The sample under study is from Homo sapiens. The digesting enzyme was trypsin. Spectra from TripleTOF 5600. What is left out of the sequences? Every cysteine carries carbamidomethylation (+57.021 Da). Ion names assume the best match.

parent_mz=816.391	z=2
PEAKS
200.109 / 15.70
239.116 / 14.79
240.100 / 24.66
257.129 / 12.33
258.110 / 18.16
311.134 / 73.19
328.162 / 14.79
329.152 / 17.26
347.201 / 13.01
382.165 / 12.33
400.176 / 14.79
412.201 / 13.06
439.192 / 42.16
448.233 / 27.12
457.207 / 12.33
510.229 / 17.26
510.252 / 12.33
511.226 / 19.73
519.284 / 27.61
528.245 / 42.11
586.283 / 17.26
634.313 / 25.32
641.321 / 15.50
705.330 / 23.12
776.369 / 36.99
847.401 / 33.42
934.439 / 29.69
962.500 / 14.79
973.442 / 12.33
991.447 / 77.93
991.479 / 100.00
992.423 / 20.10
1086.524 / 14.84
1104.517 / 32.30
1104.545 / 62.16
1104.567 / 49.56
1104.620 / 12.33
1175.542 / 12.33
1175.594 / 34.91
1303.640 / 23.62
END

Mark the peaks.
{"y_4": 448.233, "y_5 +A": 519.284, "y_6 +D": 634.313, "y_7 +A": 705.330, "y_8 +A": 776.369, "y_9 +A": 847.401, "y_10 +S": 934.439, "y_11 +G": 991.479, "y_12 +L": 1104.545, "y_13 +A": 1175.594, "y_14 +Q": 1303.640, "b_4": 457.207, "b_5 +A": 528.245, "b_6 +L": 641.321, "y_11-H2O": 973.442, "y_12-H2O": 1086.524, "b_3-H2O": 311.134, "b_4-H2O": 439.192, "b_5-H2O": 510.229, "internal AQQ": 328.162}

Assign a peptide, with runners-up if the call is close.
EAQQALGSAAADATEAK
Reliability: very high, 99%

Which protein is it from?
Laminin subunit gamma-1 (LAMC1, P11047), residues 1407 to 1423.

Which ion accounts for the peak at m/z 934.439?
m/z 934.439 is y_10: the last 10 residues (SAAADATEAK), charge 1+.

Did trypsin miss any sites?
No site was missed.